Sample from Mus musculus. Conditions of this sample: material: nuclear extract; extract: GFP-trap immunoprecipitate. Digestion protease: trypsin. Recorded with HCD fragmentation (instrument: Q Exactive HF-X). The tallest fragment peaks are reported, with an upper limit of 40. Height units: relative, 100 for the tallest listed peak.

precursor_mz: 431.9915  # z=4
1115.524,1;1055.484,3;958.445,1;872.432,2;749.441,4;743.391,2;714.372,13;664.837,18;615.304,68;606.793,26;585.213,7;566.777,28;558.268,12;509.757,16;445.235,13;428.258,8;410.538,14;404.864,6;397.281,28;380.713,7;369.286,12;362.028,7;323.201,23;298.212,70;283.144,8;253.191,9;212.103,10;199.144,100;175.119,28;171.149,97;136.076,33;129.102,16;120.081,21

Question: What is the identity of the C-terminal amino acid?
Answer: Arginine, written R.

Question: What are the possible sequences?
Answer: VVVVVPNEEDWKRR
Confidence in the match: 99%
Lower-ranked matches: nothing close

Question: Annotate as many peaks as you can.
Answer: 199.144 -> b2 | 171.149 -> a2 | 298.212 -> b3 | 615.304 -> y9++ | 397.281 -> b4 | 175.119 -> y1 | 566.777 -> y8++ | 606.793 -> y9-NH3++ | 323.201 -> y4++ | 664.837 -> y10++ | 509.757 -> y7++ | 410.538 -> y9+++ | 445.235 -> y6++ | 714.372 -> y11++ | 369.286 -> a4 | 558.268 -> y8-NH3++ | 212.103 -> int. PN | 585.213 -> int. PNEED | 380.713 -> y5++ | 743.391 -> y5-NH3 | 872.432 -> y6-NH3 | 1115.524 -> y8-NH3

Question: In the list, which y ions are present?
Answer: y1, y4, y5, y6, y7, y8, y9, y10 and y11.